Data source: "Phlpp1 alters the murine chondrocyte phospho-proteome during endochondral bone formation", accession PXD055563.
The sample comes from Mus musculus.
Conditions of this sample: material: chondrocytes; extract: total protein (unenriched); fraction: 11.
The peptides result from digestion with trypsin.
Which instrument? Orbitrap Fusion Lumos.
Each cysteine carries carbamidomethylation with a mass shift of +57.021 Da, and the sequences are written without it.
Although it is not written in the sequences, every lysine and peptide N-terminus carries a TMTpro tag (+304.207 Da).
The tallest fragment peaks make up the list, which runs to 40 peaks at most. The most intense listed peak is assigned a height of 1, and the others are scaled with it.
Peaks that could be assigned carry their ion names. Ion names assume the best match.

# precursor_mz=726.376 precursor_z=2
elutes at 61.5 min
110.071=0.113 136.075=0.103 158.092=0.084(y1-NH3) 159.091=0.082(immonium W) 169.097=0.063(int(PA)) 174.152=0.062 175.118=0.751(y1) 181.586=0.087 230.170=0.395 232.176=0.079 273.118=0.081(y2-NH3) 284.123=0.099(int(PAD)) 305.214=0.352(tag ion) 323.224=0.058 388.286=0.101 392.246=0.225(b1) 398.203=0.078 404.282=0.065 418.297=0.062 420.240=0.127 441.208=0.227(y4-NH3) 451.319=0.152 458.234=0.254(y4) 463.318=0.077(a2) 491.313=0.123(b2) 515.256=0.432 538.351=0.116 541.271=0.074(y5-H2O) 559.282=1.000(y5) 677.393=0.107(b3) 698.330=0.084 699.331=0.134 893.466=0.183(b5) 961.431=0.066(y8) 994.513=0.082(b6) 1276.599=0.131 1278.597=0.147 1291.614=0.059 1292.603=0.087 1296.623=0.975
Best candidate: SVWTDTPADR (99%)
Modified residues: only the fixed ones
Elemental formula: C57[13C]7H99N15[15N]2O21
Theoretical neutral mass: 1450.7377 Da
Share of listed intensity explained: 52%
Bond coverage: 6 of 9
From protein: GPALPP motifs-containing protein 1 (Gpalpp1, Q69ZC8)
Species: Mus musculus